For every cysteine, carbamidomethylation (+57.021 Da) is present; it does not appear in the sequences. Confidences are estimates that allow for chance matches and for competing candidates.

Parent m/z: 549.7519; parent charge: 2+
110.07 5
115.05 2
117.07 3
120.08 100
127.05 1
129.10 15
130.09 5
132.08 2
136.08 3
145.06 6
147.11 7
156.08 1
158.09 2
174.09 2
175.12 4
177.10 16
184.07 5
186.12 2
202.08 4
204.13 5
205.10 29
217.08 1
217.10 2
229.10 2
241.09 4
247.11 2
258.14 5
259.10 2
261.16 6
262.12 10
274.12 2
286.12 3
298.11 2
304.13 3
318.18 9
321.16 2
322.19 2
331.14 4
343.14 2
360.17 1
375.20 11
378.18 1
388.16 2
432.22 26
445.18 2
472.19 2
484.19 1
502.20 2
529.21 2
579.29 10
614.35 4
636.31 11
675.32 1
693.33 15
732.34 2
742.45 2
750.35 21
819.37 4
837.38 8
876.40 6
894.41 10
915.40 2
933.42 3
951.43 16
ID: FGGSGGGFGGGGGK - secure, 99%
Modified residues: none
Elemental formula: C47H67N15O16
Explained intensity: 84%
Bonds covered: 13 of 13
Order not shown by the fragments: none
Matched peaks:
115.05  internal-GG
117.07  internal-GS-CO
120.08  imm(F)
127.05  internal-GS-H2O
129.10  y1-H2O
130.09  y1-NH3
145.06  internal-GS
147.11  y1
177.10  a2
184.07  internal-GGS-H2O
186.12  y2-H2O
202.08  internal-GGS
204.13  y2
205.10  b2
259.10  internal-GGSG
261.16  y3
262.12  b3
318.18  y4
331.14  b4-H2O
375.20  y5
388.16  b5-H2O
432.22  y6
445.18  b6-H2O
502.20  b7-H2O
579.29  y7
636.31  y8
693.33  y9
750.35  y10
819.37  y11-H2O
837.38  y11
876.40  y12-H2O
894.41  y12
933.42  y13-H2O
951.43  y13

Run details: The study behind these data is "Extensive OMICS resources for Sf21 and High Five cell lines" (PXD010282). The study's record names Spodoptera frugiperda and Trichoplusia ni. Experimental condition: strain: Sf21; material: cells; extract: tryptic peptides, high pH reversed-phase prefractionated; method: MaxQuant Andromeda peak list, HCD FTMS. The peptides result from digestion with trypsin. Charge deconvolution was applied to those fragments whose charge was readable.